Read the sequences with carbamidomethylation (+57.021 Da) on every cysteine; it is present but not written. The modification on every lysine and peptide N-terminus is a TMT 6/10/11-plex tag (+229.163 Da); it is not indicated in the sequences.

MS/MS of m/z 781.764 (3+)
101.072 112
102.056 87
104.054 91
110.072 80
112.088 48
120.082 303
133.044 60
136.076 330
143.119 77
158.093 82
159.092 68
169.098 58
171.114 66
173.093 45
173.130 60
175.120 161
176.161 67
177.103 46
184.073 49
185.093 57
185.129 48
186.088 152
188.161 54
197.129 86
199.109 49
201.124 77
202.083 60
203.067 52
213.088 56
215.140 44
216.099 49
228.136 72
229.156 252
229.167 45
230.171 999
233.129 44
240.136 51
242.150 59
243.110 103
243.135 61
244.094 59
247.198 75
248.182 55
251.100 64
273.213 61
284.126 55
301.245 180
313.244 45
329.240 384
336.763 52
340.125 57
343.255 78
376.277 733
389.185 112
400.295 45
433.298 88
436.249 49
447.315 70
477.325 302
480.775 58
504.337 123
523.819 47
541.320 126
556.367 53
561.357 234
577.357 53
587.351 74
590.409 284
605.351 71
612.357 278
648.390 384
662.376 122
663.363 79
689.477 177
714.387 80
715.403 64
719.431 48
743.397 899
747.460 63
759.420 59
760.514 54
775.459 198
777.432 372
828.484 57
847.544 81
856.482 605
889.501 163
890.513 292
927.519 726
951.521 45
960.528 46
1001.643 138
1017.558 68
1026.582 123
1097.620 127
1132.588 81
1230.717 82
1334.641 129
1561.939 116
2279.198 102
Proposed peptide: VPDAMIAVANNQLESGQK - very high
Modified residues: only the fixed ones; Chemical formula: C95[13C]8H173N25[15N]2O32S; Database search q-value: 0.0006; Order taken from the database: P2-D3, N10-Q12
Explained peaks:
376.277,y(1)
504.337,y(2)
561.357,y(3)
648.390,y(4)
777.432,y(5)
890.513,y(6)
329.240,b(1)
541.320,b(3)
612.357,b(4)
743.397,b(5)
856.482,b(6)
927.519,b(7)
1026.582,b(8)
1097.620,b(9)
759.420,y(5)-H2O
301.245,a(1)
715.403,a(5)
828.484,a(6)
143.119,internal AV-CO
158.093,internal AN-CO
171.114,internal AV
185.093,internal PD-CO
185.129,internal IA
186.088,internal AN
213.088,internal PD
215.140,internal LE-CO
242.150,internal QL
243.110,internal NQ
243.135,internal LE
284.126,internal PDA
101.072,immonium Q
102.056,immonium E
104.054,immonium M
230.171,whole tag

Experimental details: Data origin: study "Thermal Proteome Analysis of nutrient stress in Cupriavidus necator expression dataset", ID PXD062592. Material from Cupriavidus necator H16 was analysed. Sample conditions: strain: H16; material: cells. For digestion, trypsin was used. The spectra were recorded on Q Exactive. Peaks come from MaxQuant's processed lists, in which most multiply charged fragments are given as 1+.